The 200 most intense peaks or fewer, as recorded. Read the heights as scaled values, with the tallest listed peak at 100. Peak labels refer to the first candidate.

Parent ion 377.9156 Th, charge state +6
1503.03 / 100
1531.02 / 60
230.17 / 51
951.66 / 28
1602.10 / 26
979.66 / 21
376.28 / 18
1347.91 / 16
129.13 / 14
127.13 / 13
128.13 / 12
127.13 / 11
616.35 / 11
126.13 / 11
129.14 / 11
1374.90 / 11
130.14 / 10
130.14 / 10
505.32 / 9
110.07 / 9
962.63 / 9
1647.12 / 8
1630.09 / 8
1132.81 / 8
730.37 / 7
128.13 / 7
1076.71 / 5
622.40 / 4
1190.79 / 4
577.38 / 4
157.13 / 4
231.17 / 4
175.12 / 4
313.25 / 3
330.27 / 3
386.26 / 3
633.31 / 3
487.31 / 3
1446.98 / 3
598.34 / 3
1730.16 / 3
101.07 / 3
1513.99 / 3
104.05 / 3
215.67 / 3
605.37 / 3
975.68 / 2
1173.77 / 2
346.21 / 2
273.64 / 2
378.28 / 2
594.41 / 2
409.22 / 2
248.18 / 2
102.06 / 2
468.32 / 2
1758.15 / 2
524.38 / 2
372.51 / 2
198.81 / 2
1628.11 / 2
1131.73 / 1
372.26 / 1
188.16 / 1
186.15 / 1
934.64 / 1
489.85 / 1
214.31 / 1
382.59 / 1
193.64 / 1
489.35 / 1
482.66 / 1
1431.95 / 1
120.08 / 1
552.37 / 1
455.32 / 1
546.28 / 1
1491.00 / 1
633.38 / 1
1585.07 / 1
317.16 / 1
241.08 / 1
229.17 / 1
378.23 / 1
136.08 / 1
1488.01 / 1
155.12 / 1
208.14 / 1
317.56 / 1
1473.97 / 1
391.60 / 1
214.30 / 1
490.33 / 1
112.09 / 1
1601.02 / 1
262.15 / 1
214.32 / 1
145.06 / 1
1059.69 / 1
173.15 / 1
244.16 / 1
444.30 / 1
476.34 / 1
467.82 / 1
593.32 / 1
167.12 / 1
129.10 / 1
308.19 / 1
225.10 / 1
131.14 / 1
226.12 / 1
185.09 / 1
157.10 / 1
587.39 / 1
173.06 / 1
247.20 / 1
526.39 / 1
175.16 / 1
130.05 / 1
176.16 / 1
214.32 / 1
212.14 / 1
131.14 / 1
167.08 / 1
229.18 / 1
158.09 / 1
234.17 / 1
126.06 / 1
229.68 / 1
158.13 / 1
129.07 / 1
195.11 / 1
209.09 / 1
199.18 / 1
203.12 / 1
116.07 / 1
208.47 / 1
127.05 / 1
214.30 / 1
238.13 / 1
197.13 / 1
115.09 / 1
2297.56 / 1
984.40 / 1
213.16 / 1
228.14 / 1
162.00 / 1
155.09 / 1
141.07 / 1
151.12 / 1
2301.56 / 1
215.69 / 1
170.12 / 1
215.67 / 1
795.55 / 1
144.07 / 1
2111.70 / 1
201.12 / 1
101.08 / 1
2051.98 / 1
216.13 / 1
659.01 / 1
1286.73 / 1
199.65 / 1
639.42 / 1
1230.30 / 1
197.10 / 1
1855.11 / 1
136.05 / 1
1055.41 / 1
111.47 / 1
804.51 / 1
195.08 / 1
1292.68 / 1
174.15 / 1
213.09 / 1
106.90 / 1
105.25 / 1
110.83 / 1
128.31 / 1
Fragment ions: 376.28 = y1 | 505.32 = y2 | 633.38 = y3 | 193.64 = b1++ | 622.40 = b3 | 208.14 = b3+++ | 979.66 = b4 | 490.33 = b4++ | 1076.71 = b5 | 1173.77 = b6 | 587.39 = b6++ | 1531.02 = b7 | 1630.09 = b8 | 1758.15 = b9 | 487.31 = y2-H2O | 244.16 = y2-H2O++ | 616.35 = y3-NH3 | 308.19 = y3-H2O++ | 468.32 = b2-NH3 | 234.17 = b2-H2O++ | 605.37 = b3-NH3 | 962.63 = b4-NH3 | 1059.69 = b5-NH3 | 1513.99 = b7-NH3 | 594.41 = a3 | 951.66 = a4 | 1503.03 = a7 | 1602.10 = a8 | 1730.16 = a9 | 1131.73 = p++ | 552.37 = internal K[TMT6plex]PP | 101.07 = imm(Q) | 102.06 = imm(E) | 110.07 = imm(H) | 112.09 = imm(R-NH3) | 230.17 = tag ion | 126.13 = reporter ion | 127.13 = reporter ion | 127.13 = reporter ion | 128.13 = reporter ion | 128.13 = reporter ion | 129.13 = reporter ion | 129.14 = reporter ion | 130.14 = reporter ion | 130.14 = reporter ion | 131.14 = reporter ion | 131.14 = reporter ion | 208.47 = b3+++ 13C | 231.17 = tag ion 13C
Best hit: [TMT6plex]-RVHK[TMT6plex]PPK[TMT6plex]VQEK[TMT6plex] (99%)
Mass error: -0.3 ppm
Intensity explained: 75%
Backbone bonds with an ion: 9 of 10
Protein's organism: Homo sapiens
Order taken from the database: V2-H3

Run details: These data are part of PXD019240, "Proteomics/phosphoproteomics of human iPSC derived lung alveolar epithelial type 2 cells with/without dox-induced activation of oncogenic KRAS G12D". Organism of origin: Homo sapiens. Sample conditions: strain: iPSC line with NKX2-1 GFP and SFTPC tdTomato reporters; material: iPSC-derived alveolar epithelial type 2 cells; genotype: doxycycline-inducible KRAS G12D in AAVS1; extract: whole proteome; tmt mix: doxycycline vs vehicle. The sample was digested using trypsin. Instrument for these spectra: Q Exactive HF-X. Peaks come from MaxQuant's processed lists, in which most multiply charged fragments are given as 1+.